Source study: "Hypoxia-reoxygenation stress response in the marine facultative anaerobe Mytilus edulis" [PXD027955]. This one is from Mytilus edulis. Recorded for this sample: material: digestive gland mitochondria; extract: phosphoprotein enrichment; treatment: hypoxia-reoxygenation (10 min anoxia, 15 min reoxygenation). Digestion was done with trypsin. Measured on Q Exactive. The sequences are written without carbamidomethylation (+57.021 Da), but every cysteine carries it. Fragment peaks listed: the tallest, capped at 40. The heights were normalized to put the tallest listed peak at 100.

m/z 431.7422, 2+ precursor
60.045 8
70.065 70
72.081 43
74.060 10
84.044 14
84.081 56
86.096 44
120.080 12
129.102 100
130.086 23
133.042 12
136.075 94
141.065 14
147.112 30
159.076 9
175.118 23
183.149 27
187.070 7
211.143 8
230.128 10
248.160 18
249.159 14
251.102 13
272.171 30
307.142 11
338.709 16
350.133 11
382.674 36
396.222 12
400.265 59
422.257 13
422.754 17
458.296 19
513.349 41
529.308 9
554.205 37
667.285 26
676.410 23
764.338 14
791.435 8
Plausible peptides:
#1 ADYIKPR: confident
Molecular formula: C39H63N11O11
Monoisotopic mass: 861.4709 Da
Mass error: -1.2 ppm
Bonds covered: 6 of 6
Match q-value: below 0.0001
Source protein: MMEL1 (MEDL_17309, A0A8S3R7I6)
Residues: 497-503
Species: Mytilus edulis
Identified fragments: y1 (175.118), y2 (272.171), y3 (400.265), y4 (513.349), y5 (676.410), y5++ (338.709), y6 (791.435), y6++ (396.222), b2 (187.070), b3 (350.133), a2 (159.076), imm(P) (70.065), imm(K-NH3) (84.081), imm(L/I) (86.096), imm(Y) (136.075)